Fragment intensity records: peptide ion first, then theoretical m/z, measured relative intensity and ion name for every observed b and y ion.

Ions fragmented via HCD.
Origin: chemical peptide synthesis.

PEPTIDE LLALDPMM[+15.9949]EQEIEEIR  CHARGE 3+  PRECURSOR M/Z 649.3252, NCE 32
175.119 / 54 = y1
227.175 / 95 = b2
288.203 / 98 = y2
298.213 / 31 = b3
394.711 / 25 = y6^2
411.297 / 3 = b4
417.246 / 6 = y3
526.324 / 30 = b5
546.288 / 58 = y4
659.372 / 27 = y5
662.300 / 5 = y10^2
710.826 / 22 = y11^2
788.415 / 60 = y6
916.473 / 46 = y7
1045.516 / 100 = y8
1192.551 / 13 = y9
1323.592 / 32 = y10
1420.645 / 3 = y11

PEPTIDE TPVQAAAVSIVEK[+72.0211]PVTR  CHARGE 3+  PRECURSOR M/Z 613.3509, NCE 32
175.119 / 41 = y1
199.108 / 22 = b2
236.648 / 1 = y4^2
276.167 / 5 = y2
298.176 / 32 = b3
336.706 / 13 = y5^2
375.235 / 6 = y3
426.235 / 16 = b4
472.288 / 93 = y4
497.272 / 21 = b5
507.303 / 4 = y8^2
568.309 / 14 = b6
639.346 / 38 = b7
672.404 / 40 = y5
683.882 / 9 = b13^2
732.409 / 13 = b14^2
738.414 / 33 = b8
801.446 / 100 = y6
825.446 / 15 = b9
832.467 / 4 = b16^2
900.515 / 48 = y7
938.531 / 1 = b10
1013.599 / 3 = y8
1037.599 / 1 = b11
1100.631 / 9 = y9
1412.811 / 1 = y13

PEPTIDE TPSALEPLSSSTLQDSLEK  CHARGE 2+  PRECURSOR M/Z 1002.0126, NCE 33
147.113 / 100 = y1
199.108 / 47 = b2
276.155 / 49 = y2
357.177 / 34 = b4
389.239 / 39 = y3
470.261 / 36 = b5
696.356 / 62 = b7
809.440 / 34 = b8

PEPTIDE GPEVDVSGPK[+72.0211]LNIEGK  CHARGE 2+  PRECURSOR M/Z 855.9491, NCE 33
147.113 / 16 = y1
155.081 / 40 = b2
204.134 / 18 = y2
284.124 / 88 = b3
333.177 / 14 = y3
383.193 / 17 = b4
446.261 / 10 = y4
498.219 / 24 = b5
560.304 / 31 = y5
576.301 / 4 = b11^2
597.288 / 8 = b6
673.388 / 17 = y6
684.320 / 4 = b7
970.557 / 36 = y8
1027.578 / 54 = y9
1114.610 / 100 = y10
1213.679 / 29 = y11
1328.706 / 48 = y12
1427.774 / 13 = y13

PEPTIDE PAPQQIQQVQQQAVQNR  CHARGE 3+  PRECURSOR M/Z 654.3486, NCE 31
169.097 / 9 = b2
175.119 / 100 = y1
258.648 / 2 = y4^2
266.150 / 1 = b3
289.162 / 25 = y2
294.167 / 3 = y5^2
394.208 / 22 = b4
417.220 / 60 = y3
422.225 / 7 = y7^2
486.254 / 2 = y8^2
516.289 / 61 = y4
522.267 / 62 = b5
587.326 / 91 = y5
599.818 / 2 = y10^2
635.351 / 80 = b6
663.847 / 4 = y11^2
715.385 / 66 = y6
763.410 / 31 = b7
843.443 / 70 = y7
891.468 / 41 = b8
971.502 / 59 = y8
990.537 / 22 = b9
1070.570 / 11 = y9
1118.595 / 7 = b10
1198.629 / 6 = y10
1246.654 / 2 = b11
1326.687 / 3 = y11

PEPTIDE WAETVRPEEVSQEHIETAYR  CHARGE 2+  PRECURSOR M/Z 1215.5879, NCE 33
175.119 / 100 = y1
258.124 / 27 = b2
338.182 / 24 = y2
387.166 / 26 = b3
409.219 / 24 = y3
510.267 / 51 = y4
743.383 / 49 = b6
839.895 / 42 = b14^2
889.453 / 49 = y7
960.958 / 33 = b16^2
969.479 / 25 = b8
1197.590 / 43 = b10
1541.723 / 50 = b13
1687.792 / 55 = y14